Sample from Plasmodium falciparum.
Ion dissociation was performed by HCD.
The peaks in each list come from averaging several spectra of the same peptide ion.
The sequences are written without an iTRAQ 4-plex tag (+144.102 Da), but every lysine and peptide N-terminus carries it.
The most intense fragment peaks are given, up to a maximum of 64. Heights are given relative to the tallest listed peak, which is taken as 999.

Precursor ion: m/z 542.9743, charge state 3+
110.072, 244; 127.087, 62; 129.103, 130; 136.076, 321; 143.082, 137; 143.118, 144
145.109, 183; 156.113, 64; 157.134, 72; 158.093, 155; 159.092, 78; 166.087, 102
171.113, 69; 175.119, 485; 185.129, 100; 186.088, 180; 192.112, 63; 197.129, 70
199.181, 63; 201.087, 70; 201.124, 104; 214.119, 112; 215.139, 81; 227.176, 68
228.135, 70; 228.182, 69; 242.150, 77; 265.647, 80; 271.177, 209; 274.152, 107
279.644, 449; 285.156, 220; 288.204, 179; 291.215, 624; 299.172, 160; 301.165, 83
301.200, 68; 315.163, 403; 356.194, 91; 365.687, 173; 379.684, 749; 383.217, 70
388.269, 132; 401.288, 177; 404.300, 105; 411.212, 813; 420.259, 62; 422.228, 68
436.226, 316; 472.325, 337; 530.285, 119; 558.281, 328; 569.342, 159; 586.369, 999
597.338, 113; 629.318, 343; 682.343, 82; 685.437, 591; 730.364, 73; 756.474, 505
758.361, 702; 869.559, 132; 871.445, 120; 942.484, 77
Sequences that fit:
- EHFAELAVNAILR, probability 99%
Mods: only the fixed ones
Calculated mass: 1625.9011 Da
Intensity explained: 77%
Bond coverage: 12 of 12
Residues whose order the peaks leave open: none
Ion assignments:
ion	m/z
immonium H	110.072
internal AV-CO	143.118
intact tag	145.109
internal LA-CO	157.134
y1-NH3	158.093
internal AV	171.113
y1	175.119
internal LA	185.129
internal NA	186.088
internal IL-CO	199.181
internal AE	201.087
internal VN	214.119
internal IL	227.176
y2-NH3	271.177
b1	274.152
b3++	279.644
internal AVN	285.156
y2	288.204
internal NAI	299.172
b4++	315.163
internal AVNA	356.194
b5++	379.684
a2	383.217
y3	401.288
b2	411.212
b6++	436.226
y4	472.325
a3	530.285
b3	558.281
y5-NH3	569.342
y5	586.369
b4	629.318
y6	685.437
a5	730.364
y7	756.474
b5	758.361
y8	869.559
b6	871.445
b7	942.484